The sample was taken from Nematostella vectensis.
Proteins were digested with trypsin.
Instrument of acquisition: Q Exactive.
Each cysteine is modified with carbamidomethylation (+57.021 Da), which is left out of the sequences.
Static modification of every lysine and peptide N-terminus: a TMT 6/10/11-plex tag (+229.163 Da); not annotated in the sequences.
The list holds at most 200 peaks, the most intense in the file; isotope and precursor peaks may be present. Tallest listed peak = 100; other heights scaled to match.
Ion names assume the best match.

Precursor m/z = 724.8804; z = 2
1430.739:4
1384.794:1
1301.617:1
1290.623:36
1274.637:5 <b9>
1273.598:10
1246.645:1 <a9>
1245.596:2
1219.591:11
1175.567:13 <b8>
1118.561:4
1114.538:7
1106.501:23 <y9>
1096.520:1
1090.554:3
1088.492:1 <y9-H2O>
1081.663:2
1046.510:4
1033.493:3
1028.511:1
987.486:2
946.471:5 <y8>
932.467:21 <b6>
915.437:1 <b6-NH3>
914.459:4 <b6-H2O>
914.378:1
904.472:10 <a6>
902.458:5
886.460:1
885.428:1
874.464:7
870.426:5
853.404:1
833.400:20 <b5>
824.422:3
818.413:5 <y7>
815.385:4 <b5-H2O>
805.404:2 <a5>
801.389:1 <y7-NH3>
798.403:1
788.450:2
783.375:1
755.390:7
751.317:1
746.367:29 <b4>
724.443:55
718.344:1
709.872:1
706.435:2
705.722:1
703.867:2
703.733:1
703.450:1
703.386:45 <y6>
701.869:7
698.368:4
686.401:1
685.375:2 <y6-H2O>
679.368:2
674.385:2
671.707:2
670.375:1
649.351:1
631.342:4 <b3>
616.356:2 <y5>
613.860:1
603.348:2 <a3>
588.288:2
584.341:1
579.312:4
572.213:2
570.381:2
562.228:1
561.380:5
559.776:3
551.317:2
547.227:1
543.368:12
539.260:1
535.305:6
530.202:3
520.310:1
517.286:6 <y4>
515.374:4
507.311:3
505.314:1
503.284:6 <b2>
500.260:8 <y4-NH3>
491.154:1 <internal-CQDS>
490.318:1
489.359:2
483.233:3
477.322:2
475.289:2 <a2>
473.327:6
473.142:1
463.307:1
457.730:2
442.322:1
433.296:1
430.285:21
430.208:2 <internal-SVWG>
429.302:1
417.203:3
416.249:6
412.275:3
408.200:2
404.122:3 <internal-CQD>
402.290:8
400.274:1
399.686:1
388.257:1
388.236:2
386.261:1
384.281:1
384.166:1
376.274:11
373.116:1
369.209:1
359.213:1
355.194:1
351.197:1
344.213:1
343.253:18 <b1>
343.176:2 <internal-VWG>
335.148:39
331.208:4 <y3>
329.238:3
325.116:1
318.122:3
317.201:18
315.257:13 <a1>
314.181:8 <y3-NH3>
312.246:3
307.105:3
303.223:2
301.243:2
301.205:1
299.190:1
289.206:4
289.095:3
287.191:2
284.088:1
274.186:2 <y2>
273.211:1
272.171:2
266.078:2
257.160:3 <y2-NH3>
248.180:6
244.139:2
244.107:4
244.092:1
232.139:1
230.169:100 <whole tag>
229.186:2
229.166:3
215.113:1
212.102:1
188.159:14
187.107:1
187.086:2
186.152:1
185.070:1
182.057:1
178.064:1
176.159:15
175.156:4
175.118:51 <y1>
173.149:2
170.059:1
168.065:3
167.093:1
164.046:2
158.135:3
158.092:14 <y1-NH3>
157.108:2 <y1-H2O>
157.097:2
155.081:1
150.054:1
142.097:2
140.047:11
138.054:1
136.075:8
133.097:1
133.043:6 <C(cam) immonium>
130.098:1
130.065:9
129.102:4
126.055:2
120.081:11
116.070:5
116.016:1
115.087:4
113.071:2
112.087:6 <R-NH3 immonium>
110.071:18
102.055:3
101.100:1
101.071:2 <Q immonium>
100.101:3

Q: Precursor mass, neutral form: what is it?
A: 1447.746 Da, the result of (m/z minus 1.00728) times 2.

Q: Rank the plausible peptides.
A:
1. LCQDSVWGVR, high

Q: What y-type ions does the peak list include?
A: y1, y2, y3, y4, y5, y6, y7, y8 and y9.